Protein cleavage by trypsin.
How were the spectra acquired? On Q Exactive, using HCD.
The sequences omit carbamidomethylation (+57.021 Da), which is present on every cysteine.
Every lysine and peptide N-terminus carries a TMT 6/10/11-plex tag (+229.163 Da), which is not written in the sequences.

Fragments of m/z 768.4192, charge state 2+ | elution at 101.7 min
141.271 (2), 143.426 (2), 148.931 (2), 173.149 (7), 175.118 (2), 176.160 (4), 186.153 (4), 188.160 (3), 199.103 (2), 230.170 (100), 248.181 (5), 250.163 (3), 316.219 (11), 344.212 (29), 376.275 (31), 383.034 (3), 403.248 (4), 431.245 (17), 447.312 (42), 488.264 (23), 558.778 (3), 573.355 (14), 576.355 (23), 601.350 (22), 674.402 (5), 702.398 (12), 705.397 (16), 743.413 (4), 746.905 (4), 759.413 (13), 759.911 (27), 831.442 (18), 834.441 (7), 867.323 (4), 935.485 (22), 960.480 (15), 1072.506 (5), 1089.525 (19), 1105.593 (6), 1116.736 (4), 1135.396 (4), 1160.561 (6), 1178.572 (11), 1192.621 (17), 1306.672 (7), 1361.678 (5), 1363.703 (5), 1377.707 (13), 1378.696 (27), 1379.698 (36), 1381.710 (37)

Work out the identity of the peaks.
230.17 (tag ion), 316.22 (a1), 344.21 (b1), 376.28 (y1), 403.25 (a2), 431.25 (b2), 447.31 (y2), 488.26 (b3), 573.36 (a4), 576.36 (y3), 601.35 (b4), 674.40 (a5), 702.40 (b5), 705.40 (y4), 759.41 (prec-18^2+), 759.91 (prec-17^2+), 831.44 (b6), 834.44 (y5), 935.49 (y6), 960.48 (b7), 1072.51 (b8-17), 1089.53 (b8), 1105.59 (y8), 1160.56 (b9), 1192.62 (y9)

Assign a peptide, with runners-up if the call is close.
NSGLTEEEAK - very high, 99%

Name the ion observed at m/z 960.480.
The ion at m/z 960.480 is b7, corresponding to the first 7 residues (NSGLTEE), charge 1+.

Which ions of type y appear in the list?
y1, y2, y3, y4, y5, y6, y8 and y9.

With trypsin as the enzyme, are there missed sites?
None were missed.